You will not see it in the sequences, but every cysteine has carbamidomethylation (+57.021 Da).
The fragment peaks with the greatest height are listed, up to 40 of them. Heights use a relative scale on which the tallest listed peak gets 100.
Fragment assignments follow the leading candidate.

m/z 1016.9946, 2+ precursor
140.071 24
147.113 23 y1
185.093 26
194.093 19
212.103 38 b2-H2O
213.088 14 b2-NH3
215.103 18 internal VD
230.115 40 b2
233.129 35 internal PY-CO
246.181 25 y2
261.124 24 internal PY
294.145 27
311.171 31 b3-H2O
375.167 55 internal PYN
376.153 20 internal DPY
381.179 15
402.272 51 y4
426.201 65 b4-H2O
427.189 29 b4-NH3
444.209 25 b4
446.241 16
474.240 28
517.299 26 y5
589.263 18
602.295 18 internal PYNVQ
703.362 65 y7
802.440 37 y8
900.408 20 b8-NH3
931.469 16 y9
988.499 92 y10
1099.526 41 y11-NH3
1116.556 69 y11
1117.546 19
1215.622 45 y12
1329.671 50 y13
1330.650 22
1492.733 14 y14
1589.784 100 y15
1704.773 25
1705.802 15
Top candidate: QTVDPYNVQGEVGEDGVVK
How sure: 99%
Modified residues: none; Chemical formula: C87H137N23O33; Intensity explained: 81%; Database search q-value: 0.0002; Organism: Sordaria macrospora

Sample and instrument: Sample organism: Sordaria macrospora. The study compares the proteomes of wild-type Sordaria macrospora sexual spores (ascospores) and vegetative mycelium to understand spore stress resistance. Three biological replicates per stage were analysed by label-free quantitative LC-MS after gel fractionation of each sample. Conditions of this sample: genotype: wild type; medium: SWG medium. Protein digestion was performed with trypsin. Instrument and fragmentation method: Q Exactive HF, HCD.